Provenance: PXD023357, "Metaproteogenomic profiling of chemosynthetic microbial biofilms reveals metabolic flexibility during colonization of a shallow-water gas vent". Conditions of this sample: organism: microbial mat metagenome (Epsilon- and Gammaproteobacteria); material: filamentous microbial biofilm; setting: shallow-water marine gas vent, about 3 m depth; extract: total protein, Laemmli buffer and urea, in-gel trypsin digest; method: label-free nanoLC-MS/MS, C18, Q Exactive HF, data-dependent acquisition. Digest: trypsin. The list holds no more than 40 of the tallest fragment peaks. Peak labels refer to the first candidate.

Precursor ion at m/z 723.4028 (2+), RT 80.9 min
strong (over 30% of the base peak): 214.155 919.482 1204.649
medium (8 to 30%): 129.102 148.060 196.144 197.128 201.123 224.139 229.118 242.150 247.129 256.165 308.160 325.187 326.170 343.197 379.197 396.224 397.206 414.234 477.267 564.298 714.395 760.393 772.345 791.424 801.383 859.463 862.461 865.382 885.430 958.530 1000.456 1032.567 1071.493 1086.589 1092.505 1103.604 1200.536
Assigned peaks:
y5 477.267
y6 +S 564.298
y8 +NI 791.424
y9 +A 862.461
y10 +G 919.482
y11 +I 1032.567
y12 +A 1103.604
y13 +T 1204.649
b2 +QL 242.150
b3 +T 343.197
b4 +A 414.234
y1-H2O 129.102
y2-NH3 201.123
b2-H2O 224.139
b3-H2O 325.187
b3-NH3 326.170
b4-NH3 397.206
a2 214.155
precursor-H2O++ 714.395
Match: QLTAIGANISGTTAK, 99%
Calculated mass: 1444.7886 Da
Intensity explained: 57%
Cleavages seen: 8 of 14
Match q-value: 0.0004
Observed mass: 1444.791 Da